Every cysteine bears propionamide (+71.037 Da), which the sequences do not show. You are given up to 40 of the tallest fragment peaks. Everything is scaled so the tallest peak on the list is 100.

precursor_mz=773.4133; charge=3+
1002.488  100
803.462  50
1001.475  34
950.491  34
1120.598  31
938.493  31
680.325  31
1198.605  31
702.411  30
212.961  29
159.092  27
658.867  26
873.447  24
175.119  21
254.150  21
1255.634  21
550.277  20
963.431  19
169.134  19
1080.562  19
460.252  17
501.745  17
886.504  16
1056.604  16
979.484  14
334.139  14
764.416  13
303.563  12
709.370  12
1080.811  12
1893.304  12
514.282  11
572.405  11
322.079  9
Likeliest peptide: VIM(+15.99)REEVEPVGLM(+15.99)TGSGVVGVK
Confidence: 90%
Molecular formula: C99H172N26O33S2 | Mass error: +6.9 ppm | Intensity explained: 58% | Backbone bonds with an ion: 8 of 21 | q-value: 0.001 | Species: Bos taurus
Peak labels:
254.15  int PVG
501.75  b8++
550.28  b9++
658.87  y14++
702.41  y8
764.42  y16-NH3++
803.46  y9
873.45  b7
938.49  b8-CH4SO
950.49  y10
1002.49  b8
1056.60  y12-CH4SO
1120.60  y12
1198.61  b10
1255.63  b11

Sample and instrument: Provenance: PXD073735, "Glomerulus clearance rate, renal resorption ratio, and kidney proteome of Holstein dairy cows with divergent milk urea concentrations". This sample is of Bos taurus origin. Sample conditions: strain: German Holstein; material: kidney cortex and medulla; medium: total mixed ration, 15% crude protein. The digestion used trypsin. Run on Q Exactive HF.